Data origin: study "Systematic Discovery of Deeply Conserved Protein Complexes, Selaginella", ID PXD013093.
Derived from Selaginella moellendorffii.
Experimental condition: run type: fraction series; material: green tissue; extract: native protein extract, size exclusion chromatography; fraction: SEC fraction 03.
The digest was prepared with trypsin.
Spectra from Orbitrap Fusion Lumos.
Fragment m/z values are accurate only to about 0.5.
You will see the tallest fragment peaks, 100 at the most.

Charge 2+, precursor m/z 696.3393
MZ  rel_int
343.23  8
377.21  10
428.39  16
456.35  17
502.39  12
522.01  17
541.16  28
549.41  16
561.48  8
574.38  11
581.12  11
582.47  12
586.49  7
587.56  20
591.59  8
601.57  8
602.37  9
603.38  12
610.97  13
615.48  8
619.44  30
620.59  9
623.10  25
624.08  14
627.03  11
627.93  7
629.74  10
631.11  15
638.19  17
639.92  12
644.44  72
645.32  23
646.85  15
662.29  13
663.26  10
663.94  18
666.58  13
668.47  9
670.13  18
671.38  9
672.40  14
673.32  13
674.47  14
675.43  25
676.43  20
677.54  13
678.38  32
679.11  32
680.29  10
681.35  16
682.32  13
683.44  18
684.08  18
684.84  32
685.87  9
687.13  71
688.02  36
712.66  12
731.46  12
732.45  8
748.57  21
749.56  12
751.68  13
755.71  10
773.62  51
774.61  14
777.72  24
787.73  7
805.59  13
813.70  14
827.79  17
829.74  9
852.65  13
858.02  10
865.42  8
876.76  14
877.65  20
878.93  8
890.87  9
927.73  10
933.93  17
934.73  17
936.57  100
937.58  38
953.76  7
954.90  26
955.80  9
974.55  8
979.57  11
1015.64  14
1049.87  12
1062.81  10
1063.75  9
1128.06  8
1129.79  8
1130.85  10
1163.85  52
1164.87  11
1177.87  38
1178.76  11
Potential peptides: {"VENLYEGPLDDK": "high, 99%"}
Modified residues: none | Elemental formula: C61H94N14O23 | Calculated monoisotopic mass: 1390.6616 Da | Intensity explained: 37%
Annotation: 936.57 y8, 644.44 y6, 687.13 parent-H2O 2+, 1163.85 y10, 773.62 y7, 937.58 y8 isotope, 619.44 b5, 645.32 y6 isotope, 748.57 b6, 587.56 y5, 456.35 b4, 428.39 a4, 774.61 y7 isotope, 1015.64 b9, 805.59 b7, 749.56 b6 isotope, 1049.87 y9, 1164.87 y10 isotope, 1130.85 b10, 377.21 y3, 620.59 b5 isotope, 343.23 b3, 591.59 a5, 601.57 b5-H2O, 787.73 b7-H2O